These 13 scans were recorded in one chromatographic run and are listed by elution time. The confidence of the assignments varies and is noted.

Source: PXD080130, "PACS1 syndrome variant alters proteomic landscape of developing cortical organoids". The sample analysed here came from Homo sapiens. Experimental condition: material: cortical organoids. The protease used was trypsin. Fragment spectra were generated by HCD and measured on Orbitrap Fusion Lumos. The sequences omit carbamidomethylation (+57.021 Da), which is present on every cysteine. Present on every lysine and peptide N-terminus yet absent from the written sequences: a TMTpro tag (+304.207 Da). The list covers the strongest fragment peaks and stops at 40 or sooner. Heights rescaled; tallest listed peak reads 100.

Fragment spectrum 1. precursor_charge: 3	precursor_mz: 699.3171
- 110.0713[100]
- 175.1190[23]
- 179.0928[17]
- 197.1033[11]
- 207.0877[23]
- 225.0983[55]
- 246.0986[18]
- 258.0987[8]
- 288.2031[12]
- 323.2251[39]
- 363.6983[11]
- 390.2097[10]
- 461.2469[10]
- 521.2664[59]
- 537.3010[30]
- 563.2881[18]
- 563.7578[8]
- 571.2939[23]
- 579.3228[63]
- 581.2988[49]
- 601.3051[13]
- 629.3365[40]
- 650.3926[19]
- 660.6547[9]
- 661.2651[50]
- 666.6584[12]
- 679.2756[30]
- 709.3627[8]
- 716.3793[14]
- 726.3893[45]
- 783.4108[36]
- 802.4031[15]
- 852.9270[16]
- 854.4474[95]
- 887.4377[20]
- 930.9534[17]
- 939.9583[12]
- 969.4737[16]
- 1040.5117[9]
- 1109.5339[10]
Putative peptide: HSSTGDS(ph)ADAGPPAAGSAR [35%] or HS(ph)STGDSADAGPPAAGSAR [25%] or HSS(ph)TGDSADAGPPAAGSAR [25%] or HSST(ph)GDSADAGPPAAGSAR [10%]
The doubt is over which residue is modified.
Peak identities for the first candidate: [(110.0713, "Imm-H"), (854.4474, "y10"), (726.3893, "y8"), (629.3365, "y7"), (783.4108, "y9"), (175.1190, "y1"), (969.4737, "y11"), (666.6584, "p-H3PO4^3+"), (363.6983, "y8^2+"), (461.2469, "y5"), (390.2097, "y4"), (1109.5339, "y13-H3PO4"), (1040.5117, "y12"), (709.3627, "y8-NH3")]

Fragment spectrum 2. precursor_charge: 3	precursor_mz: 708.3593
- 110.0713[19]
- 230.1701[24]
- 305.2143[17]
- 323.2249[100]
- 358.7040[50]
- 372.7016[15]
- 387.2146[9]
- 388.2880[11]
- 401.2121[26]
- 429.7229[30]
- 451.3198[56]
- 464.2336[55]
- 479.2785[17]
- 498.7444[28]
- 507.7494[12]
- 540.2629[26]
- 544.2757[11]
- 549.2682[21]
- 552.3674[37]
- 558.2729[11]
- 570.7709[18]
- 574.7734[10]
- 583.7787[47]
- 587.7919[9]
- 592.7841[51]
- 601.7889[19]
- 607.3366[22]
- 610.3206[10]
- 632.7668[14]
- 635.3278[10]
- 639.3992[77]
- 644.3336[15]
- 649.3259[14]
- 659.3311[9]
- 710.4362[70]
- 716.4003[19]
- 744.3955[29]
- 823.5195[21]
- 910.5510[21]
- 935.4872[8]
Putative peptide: SSQHGGS(ph)STSLASTK [90%] or SSQHGGSS(ph)TSLASTK [5%]
The doubt is over which residue is modified.
Peak identities for the first candidate: [(639.3992, "y3"), (710.4362, "y4"), (451.3198, "y1"), (464.2336, "b7-H3PO4^2+"), (552.3674, "y2"), (429.7229, "b6^2+"), (744.3955, "b4"), (401.2121, "b5^2+"), (607.3366, "b3"), (910.5510, "y6"), (823.5195, "y5"), (601.7889, "b10-H3PO4^2+"), (716.4003, "a4"), (110.0713, "Imm-H"), (305.2143, "cleaved tag"), (479.2785, "b2"), (372.7016, "b4^2+"), (507.7494, "b8-H3PO4^2+"), (558.2729, "b9-H3PO4^2+")]

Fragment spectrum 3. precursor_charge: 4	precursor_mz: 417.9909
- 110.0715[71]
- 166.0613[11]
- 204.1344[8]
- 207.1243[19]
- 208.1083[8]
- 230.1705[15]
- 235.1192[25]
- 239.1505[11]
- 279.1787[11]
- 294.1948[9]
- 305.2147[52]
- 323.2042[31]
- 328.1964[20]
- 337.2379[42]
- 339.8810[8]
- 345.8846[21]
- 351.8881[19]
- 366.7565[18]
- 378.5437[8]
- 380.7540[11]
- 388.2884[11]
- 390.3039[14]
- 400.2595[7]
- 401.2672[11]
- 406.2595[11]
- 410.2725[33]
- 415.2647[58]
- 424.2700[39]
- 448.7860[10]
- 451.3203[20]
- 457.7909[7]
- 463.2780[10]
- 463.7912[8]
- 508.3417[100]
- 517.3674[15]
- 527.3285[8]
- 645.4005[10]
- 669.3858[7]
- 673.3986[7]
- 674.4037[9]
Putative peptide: LVRSS(ph)PHGK [95%]
Peak identities: [(508.3417, "y2"), (110.0715, "Imm-H"), (415.2647, "b5-H3PO4^2+"), (305.2147, "cleaved tag"), (337.2379, "b3^2+"), (323.2042, "y3^2+"), (235.1192, "int. PH"), (451.3203, "y1"), (207.1243, "int. PH-CO"), (517.3674, "b2"), (390.3039, "a1"), (380.7540, "b4^2+"), (645.4005, "y3"), (463.7912, "b6-H3PO4^2+")]

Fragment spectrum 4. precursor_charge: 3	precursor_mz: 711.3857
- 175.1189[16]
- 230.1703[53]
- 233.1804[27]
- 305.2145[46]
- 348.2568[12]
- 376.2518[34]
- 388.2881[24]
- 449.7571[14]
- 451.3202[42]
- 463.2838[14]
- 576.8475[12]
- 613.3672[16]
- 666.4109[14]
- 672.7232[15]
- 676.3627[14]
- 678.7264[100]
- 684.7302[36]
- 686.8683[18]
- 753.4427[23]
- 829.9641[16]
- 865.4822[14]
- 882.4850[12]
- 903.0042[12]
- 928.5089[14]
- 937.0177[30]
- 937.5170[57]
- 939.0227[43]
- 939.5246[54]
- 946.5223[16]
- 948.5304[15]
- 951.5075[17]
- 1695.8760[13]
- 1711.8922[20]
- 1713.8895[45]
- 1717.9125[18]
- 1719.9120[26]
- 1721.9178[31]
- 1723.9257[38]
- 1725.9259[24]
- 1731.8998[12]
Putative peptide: ASTSKS(ph)ESSQK [70%] or AST(ph)SKSESSQK [15%] or ASTS(ph)KSESSQK [10%]
The doubt is over which residue is modified.
Peak identities for the first candidate: [(678.7264, "p-H3PO4^3+"), (305.2145, "cleaved tag"), (451.3202, "y1"), (376.2518, "b1"), (753.4427, "y4"), (951.5075, "y6-H3PO4"), (829.9641, "y10-H3PO4^2+"), (463.2838, "b2"), (666.4109, "y3"), (576.8475, "b6-H3PO4^2+"), (348.2568, "a1"), (882.4850, "y5")]

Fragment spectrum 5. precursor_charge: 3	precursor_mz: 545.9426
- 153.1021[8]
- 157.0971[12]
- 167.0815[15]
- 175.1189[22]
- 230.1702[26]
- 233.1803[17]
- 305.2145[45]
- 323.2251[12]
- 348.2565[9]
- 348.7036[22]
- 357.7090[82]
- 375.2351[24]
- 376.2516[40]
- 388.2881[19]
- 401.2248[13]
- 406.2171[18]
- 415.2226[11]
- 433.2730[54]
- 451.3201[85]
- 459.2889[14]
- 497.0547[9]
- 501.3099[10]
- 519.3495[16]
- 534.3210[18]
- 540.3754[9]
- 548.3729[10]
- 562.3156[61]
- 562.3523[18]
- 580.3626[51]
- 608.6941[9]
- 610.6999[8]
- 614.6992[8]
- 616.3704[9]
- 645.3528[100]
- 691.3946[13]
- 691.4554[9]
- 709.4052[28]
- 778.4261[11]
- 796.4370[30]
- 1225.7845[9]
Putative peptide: AGET(ph)PSEEK [99%]
Peak identities: [(645.3528, "b4-H3PO4"), (451.3201, "y1"), (562.3156, "b3"), (433.2730, "b2"), (580.3626, "y2"), (305.2145, "cleaved tag"), (376.2516, "b1"), (796.4370, "y4"), (709.4052, "y3"), (562.3523, "y2-H2O"), (534.3210, "a3"), (691.3946, "y3-H2O"), (778.4261, "y4-H2O"), (348.2565, "a1")]

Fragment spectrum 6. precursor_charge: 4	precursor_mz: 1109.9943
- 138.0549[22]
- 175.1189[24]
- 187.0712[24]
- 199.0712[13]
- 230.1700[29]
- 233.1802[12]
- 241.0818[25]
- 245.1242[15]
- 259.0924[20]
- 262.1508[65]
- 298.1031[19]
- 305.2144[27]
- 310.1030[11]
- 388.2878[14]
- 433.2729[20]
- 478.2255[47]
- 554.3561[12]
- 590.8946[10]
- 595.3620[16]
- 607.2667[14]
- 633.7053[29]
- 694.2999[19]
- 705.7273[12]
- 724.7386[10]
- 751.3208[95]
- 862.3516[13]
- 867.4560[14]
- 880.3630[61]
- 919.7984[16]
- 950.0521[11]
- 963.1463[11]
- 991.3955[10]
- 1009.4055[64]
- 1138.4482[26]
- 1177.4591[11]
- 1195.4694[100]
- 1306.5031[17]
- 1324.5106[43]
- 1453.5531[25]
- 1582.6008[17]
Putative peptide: QKIEKEDDSEGEES(ph)EEEEEGEEEGSESESR [55%] or QKIEKEDDS(ph)EGEESEEEEEGEEEGSESESR [45%]
The doubt is over which residue is modified.
Peak identities for the first candidate: [(1195.4694, "y11"), (751.3208, "y7"), (262.1508, "y2"), (1009.4055, "y9"), (880.3630, "y8"), (478.2255, "y4"), (1324.5106, "y12"), (633.7053, "b8^3+"), (305.2144, "cleaved tag"), (1138.4482, "y10"), (1453.5531, "y13"), (241.0818, "int. EE-H2O"), (175.1189, "y1"), (187.0712, "int. EG"), (259.0924, "int. EE"), (433.2729, "b1"), (694.2999, "y6"), (1582.6008, "y14"), (1306.5031, "y12-H2O"), (595.3620, "b7^3+"), (245.1242, "y2-NH3"), (607.2667, "y5"), (862.3516, "y8-H2O"), (554.3561, "b4^2+"), (705.7273, "b10^3+"), (950.0521, "b8^2+"), (1177.4591, "y11-H2O"), (991.3955, "y9-H2O"), (724.7386, "b11^3+")]

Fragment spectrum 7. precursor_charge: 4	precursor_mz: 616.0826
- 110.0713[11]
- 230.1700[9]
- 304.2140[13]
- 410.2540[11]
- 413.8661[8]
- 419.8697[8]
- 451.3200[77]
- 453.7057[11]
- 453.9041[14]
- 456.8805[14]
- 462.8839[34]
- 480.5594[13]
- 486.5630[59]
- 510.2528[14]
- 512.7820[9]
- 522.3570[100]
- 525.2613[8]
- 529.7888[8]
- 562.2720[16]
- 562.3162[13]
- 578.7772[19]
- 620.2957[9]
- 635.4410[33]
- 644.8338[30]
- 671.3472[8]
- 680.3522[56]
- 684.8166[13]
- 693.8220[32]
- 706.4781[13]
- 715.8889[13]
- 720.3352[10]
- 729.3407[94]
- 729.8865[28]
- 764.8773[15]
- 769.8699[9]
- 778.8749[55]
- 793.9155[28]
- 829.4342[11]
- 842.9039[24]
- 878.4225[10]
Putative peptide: YRS(ph)DIHTEAVQAALAK [99%]
Peak identities: [(522.3570, "y2"), (729.3407, "b9^2+"), (451.3200, "y1"), (486.5630, "b9^3+"), (680.3522, "b9-H3PO4^2+"), (778.8749, "b10^2+"), (462.8839, "b8^3+"), (635.4410, "y3"), (693.8220, "b8^2+"), (644.8338, "b8-H3PO4^2+"), (729.8865, "b10-H3PO4^2+"), (793.9155, "b11-H3PO4^2+"), (842.9039, "b11^2+"), (578.7772, "b6^2+"), (562.2720, "b11^3+"), (510.2528, "b5^2+"), (684.8166, "b8-H2O^2+"), (706.4781, "y4"), (453.7057, "b4^2+"), (110.0713, "Imm-H"), (829.4342, "b12-H3PO4^2+"), (878.4225, "b12^2+"), (720.3352, "b9-H2O^2+"), (769.8699, "b10-H2O^2+"), (620.2957, "b7-H2O^2+"), (529.7888, "b6-H3PO4^2+"), (419.8697, "b7^3+")]

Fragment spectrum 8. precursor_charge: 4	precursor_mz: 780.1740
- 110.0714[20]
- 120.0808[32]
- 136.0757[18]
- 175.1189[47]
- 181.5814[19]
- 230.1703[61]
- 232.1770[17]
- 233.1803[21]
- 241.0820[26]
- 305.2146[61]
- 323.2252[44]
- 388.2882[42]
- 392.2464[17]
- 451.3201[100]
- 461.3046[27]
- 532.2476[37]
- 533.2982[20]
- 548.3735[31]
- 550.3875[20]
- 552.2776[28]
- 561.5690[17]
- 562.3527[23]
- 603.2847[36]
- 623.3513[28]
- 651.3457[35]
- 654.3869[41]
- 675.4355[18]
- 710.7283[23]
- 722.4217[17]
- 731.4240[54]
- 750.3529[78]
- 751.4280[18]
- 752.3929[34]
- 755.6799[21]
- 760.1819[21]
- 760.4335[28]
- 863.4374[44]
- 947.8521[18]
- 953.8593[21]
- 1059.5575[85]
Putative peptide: GVTIPYRPKPSSS(ph)PVIFAGGQDR [45%] or GVTIPY(ph)RPKPSSSPVIFAGGQDR [25%] or GVTIPYRPKPSS(ph)SPVIFAGGQDR [10%] or GVTIPYRPKPS(ph)SSPVIFAGGQDR [10%]
The doubt is over which residue is modified.
Peak identities for the first candidate: [(1059.5575, "y10"), (750.3529, "y7"), (305.2146, "cleaved tag"), (175.1189, "y1"), (863.4374, "y8"), (532.2476, "y5"), (603.2847, "y6"), (120.0808, "Imm-F"), (461.3046, "b2"), (562.3527, "b3"), (755.6799, "p-H3PO4^4+"), (136.0757, "Imm-Y"), (675.4355, "b4")]

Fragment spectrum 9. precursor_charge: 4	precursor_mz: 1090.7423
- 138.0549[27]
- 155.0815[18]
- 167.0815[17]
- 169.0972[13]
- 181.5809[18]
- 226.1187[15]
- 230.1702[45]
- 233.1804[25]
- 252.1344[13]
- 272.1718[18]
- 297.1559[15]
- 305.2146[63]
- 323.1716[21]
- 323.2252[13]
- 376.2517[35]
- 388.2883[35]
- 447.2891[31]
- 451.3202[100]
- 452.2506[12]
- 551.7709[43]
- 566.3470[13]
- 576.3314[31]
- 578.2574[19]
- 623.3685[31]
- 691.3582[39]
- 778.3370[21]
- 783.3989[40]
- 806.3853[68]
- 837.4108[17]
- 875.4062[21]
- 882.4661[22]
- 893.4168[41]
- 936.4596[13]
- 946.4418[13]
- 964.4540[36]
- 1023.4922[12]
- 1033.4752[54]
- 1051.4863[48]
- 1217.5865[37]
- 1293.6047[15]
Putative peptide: AAEDDSASPPGAAS(ph)DAEPGDEERPGLQVDCVVCGDK [85%] or AAEDDSAS(ph)PPGAASDAEPGDEERPGLQVDCVVCGDK [5%]
The doubt is over which residue is modified.
Peak identities for the first candidate: [(451.3202, "y1"), (806.3853, "b5"), (305.2146, "cleaved tag"), (1033.4752, "b8-H2O"), (1051.4863, "b8"), (893.4168, "b6"), (783.3989, "y4"), (691.3582, "b4"), (1217.5865, "y19^2+"), (964.4540, "b7"), (376.2517, "b1"), (447.2891, "b2"), (576.3314, "b3"), (623.3685, "y3"), (882.4661, "y5"), (875.4062, "b6-H2O"), (323.1716, "int. PPGA"), (155.0815, "int. PG"), (226.1187, "int. PGA"), (297.1559, "int. PGAA"), (566.3470, "y2"), (946.4418, "b7-H2O"), (252.1344, "int. PPG"), (936.4596, "a7"), (1023.4922, "a8")]

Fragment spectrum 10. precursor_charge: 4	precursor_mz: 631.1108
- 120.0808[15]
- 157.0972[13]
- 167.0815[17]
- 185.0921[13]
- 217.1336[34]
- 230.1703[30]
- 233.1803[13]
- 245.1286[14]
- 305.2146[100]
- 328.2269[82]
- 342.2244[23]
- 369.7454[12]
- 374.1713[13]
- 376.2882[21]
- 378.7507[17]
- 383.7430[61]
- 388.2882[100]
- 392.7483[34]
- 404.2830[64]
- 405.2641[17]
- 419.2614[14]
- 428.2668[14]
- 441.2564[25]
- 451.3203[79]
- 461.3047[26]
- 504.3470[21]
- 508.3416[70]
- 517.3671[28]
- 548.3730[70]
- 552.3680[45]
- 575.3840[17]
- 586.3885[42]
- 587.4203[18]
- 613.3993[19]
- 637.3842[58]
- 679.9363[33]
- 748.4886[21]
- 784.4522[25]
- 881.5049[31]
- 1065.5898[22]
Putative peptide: VLS(ph)PTAAKPSPFEGK [98%]
Peak identities: [(305.2146, "cleaved tag"), (451.3203, "y1"), (508.3416, "y2"), (404.2830, "b1"), (637.3842, "y3"), (586.3885, "b3-H3PO4"), (679.9363, "b8-H3PO4^2+"), (881.5049, "y5"), (517.3671, "b2"), (784.4522, "y4"), (441.2564, "y5^2+"), (1065.5898, "y7"), (376.2882, "a1"), (575.3840, "int. AAK"), (120.0808, "Imm-F"), (374.1713, "int. PFE")]

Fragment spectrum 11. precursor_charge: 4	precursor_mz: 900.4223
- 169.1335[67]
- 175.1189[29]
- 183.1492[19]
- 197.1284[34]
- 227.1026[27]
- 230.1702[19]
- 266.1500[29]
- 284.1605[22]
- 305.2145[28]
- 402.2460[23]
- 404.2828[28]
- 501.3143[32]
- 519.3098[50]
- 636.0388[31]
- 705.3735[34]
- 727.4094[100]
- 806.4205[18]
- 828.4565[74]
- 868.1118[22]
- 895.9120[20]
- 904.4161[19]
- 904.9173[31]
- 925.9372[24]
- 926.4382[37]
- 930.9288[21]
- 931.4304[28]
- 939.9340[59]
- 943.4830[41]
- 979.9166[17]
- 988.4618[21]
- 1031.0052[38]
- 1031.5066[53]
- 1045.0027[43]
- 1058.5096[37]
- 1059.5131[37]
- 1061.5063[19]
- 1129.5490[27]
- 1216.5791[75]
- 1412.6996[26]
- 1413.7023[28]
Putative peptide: VDGETAS(ph)DSESRAESAPLPVSADDTPEVLNR [50%] or VDGETASDSESRAES(ph)APLPVSADDTPEVLNR [15%] or VDGETASDS(ph)ESRAESAPLPVSADDTPEVLNR [15%] or VDGETASDSES(ph)RAESAPLPVSADDTPEVLNR [15%]
The doubt is over which residue is modified.
Peak identities for the first candidate: [(727.4094, "y6"), (1216.5791, "y11"), (828.4565, "y7"), (169.1335, "int. PV-CO"), (939.9340, "b16-H3PO4^2+"), (519.3098, "b2"), (1045.0027, "b18-H3PO4^2+"), (943.4830, "y8"), (1059.5131, "y9 isotope"), (1058.5096, "y9"), (197.1284, "int. PV"), (705.3735, "b4"), (501.3143, "y4"), (904.9173, "b15-H3PO4^2+ isotope"), (266.1500, "int. PVS-H2O"), (175.1189, "y1"), (404.2828, "b1"), (1413.7023, "y13 isotope"), (305.2145, "cleaved tag"), (1129.5490, "y10"), (227.1026, "int. PE"), (1412.6996, "y13"), (402.2460, "y3"), (284.1605, "int. PVS"), (988.4618, "b17-H3PO4^2+"), (895.9120, "p-H2O^4+"), (904.4161, "b15-H3PO4^2+"), (1061.5063, "b8-H3PO4"), (806.4205, "b5"), (979.9166, "b16-H2O^2+")]

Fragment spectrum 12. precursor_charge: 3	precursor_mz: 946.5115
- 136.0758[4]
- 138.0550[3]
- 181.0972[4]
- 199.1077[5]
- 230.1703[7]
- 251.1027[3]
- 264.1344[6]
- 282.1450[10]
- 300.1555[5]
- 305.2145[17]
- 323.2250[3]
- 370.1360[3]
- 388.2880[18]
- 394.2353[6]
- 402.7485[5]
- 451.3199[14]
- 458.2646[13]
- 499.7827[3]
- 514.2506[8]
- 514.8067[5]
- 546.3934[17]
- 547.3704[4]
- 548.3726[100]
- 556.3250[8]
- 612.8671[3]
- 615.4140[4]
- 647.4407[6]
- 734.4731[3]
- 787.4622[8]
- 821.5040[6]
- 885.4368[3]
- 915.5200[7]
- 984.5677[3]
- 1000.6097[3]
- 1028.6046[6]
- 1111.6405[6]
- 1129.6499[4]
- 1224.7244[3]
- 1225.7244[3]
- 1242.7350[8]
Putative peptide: EDLLPRTLGQLQPDELS(ph)PK [85%] or other [15%]
Peak identities: [(548.3726, "y2"), (305.2145, "cleaved tag"), (451.3199, "y1"), (556.3250, "b7-H2O^2+"), (1242.7350, "b8"), (1028.6046, "b6"), (1111.6405, "b7-H2O"), (514.8067, "b6^2+"), (1129.6499, "b7"), (1225.7244, "b8-H2O isotope"), (1224.7244, "b8-H2O"), (1000.6097, "a6"), (612.8671, "b8-H2O^2+")]

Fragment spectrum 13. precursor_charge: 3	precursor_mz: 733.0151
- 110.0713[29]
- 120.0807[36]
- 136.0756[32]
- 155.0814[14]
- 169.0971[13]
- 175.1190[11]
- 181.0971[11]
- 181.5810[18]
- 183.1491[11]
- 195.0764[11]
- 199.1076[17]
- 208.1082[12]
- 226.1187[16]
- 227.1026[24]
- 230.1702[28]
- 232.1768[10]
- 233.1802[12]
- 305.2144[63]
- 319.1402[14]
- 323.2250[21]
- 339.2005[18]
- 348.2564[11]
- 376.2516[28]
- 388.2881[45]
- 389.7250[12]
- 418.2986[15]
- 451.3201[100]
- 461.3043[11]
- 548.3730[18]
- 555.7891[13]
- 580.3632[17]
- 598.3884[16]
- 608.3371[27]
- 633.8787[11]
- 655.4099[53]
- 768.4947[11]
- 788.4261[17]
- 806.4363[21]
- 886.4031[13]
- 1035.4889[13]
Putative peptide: AYS(ph)PTCS(ph)PTLGFK [85%] or AYS(ph)PTCSPT(ph)LGFK [10%]
The doubt is over which residue is modified.
Peak identities for the first candidate: [(451.3201, "y1"), (305.2144, "cleaved tag"), (655.4099, "y3"), (120.0807, "Imm-F"), (136.0756, "Imm-Y"), (376.2516, "b1"), (608.3371, "b3-H3PO4"), (806.4363, "b5-H3PO4"), (598.3884, "y2"), (886.4031, "b5-H2O"), (348.2564, "a1"), (768.4947, "y4")]